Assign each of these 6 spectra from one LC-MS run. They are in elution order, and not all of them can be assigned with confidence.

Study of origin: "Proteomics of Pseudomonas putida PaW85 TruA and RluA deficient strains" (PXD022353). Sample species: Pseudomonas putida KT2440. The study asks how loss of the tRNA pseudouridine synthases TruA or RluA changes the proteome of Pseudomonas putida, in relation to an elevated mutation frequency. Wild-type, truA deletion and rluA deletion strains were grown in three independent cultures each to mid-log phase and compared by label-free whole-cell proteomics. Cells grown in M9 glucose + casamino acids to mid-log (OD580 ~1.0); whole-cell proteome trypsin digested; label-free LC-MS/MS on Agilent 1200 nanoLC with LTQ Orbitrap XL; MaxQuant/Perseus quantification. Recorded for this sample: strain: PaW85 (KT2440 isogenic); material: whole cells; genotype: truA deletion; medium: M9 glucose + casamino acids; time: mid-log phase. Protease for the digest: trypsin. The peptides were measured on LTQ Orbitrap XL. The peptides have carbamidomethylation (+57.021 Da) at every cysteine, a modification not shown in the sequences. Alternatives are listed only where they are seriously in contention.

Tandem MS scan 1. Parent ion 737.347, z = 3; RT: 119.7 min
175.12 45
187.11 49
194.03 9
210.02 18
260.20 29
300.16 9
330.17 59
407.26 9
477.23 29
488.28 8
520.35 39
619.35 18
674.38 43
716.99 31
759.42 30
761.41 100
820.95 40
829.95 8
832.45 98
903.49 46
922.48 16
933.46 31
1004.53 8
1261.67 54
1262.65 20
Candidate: DVSEQTAAASDETAASSVELAR as its M+2 isotope
Confidence: 0.80
Alternative assignments: DVSDQTAAASEETAASSVELAR as its M+2 isotope - 0.05
Another sequence also explains some of the peaks.
Peak assignments (first sequence): 761.41 y7, 832.45 y8, 187.11 a2, 903.49 y9, 175.12 y1, 674.38 y6, 488.28 y4, 1004.53 y10

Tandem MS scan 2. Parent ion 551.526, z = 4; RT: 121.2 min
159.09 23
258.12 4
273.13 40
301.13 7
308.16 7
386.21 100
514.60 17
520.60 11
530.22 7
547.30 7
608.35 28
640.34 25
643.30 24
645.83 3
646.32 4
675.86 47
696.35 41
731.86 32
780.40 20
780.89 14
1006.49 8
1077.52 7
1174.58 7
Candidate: NDKDGIPATVERIEYDPNR as its M+1 isotope
Confidence: 0.90
Chemical formula: C93H148N28O34
Protein match: Large ribosomal subunit protein uL2 (rplB, Q88QN2)
Order not fixed by the main ion series: N1-G5, V10-D16, P17-R19
Peak assignments: 386.21 y3, 696.35 y11(2+), 731.86 y12(2+), 643.30 b6, 780.40 y13(2+), 520.60 y13(3+), 530.22 b5, 646.32 y10(2+) 13C, 645.83 y10(2+)

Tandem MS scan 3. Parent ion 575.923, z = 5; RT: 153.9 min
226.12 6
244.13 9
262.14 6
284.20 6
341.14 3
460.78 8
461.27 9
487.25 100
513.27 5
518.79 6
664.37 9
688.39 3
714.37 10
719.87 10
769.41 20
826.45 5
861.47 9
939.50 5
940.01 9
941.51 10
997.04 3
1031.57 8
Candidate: ALVIDIRPAKEYSAGHIVGAVNIPQDK as its M+1 isotope
Confidence: 0.90
Chemical formula: C129H212N36O38
Protein match: Sulfurtransferase (PP_5055, Q88CX5)
Order not fixed by the main ion series: A1-V3, I4-H16, I17-V18, N22-I23, P24-Q25, D26-K27
Peak assignments: 487.25 y4, 941.51 y9, 714.37 y6, 664.37 b19(3+), 244.13 y4(2+), 861.47 b16(2+), 1031.57 b20(2+), 262.14 y2, 226.12 internal PQ, 284.20 b3, 341.14 internal PQD

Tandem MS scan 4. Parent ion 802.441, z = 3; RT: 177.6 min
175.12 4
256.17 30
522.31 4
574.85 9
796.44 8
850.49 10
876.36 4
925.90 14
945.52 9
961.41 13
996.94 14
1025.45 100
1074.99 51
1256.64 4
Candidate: MRNALDEIVVDGIKTNIPLHR as its M+1 isotope
Confidence: 0.60
Alternative assignments: anything else - 0.40
Peak assignments: 850.49 y7, 574.85 y10(2+), 796.44 precursor-NH3(3+), 522.31 y4, 175.12 y1, 1256.64 b11

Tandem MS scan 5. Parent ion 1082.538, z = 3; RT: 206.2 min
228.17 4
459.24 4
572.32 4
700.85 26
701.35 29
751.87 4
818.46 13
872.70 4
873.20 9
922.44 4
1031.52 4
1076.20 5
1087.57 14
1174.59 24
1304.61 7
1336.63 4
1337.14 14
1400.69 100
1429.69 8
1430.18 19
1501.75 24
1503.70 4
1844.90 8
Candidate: GTVKWFNDEKGYGFITPESGPDLFVHFR as its M+2 isotope
Confidence: 0.90
Chemical formula: C153H215N37O42
Order not fixed by the main ion series: G1-K4, F6-I15, P17-E18, G20-D22, L23-V25, H26-R28
Peak assignments: 1400.69 y12, 701.35 y12(2+) 13C, 700.85 y12(2+), 1501.75 y13, 1174.59 y10, 1337.14 y23(2+) 13C, 1087.57 y9, 818.46 y6, 1429.69 y24(2+), 1076.20 precursor-NH3(3+), 459.24 y3, 228.17 internal VK, 922.44 b16(2+), 1336.63 y23(2+), 572.32 b5

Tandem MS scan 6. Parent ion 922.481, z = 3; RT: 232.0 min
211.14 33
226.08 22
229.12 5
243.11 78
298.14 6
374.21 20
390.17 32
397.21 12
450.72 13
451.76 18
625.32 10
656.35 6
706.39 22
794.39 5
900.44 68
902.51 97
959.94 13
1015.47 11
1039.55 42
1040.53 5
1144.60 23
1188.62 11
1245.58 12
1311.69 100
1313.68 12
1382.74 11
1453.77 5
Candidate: NQFSPLPLADLDAAPAGQALWLHYR as its M+1 isotope
Confidence: 0.45
Alternative assignments: NQFSPLPLADIDAAPAGQALWLHYR as its M+1 isotope - 0.45
The sequence fits with Ile and with Leu.
Peak assignments (first sequence): 1311.69 y11, 243.11 b2, 1039.55 y19(2+), 211.14 internal PL, 390.17 b3, 1144.60 y21(2+), 226.08 b2-NH3, 397.21 internal PLAD, 1382.74 y12, 625.32 internal PLADLD, 656.35 y11(2+), 1453.77 y13, 229.12 internal DL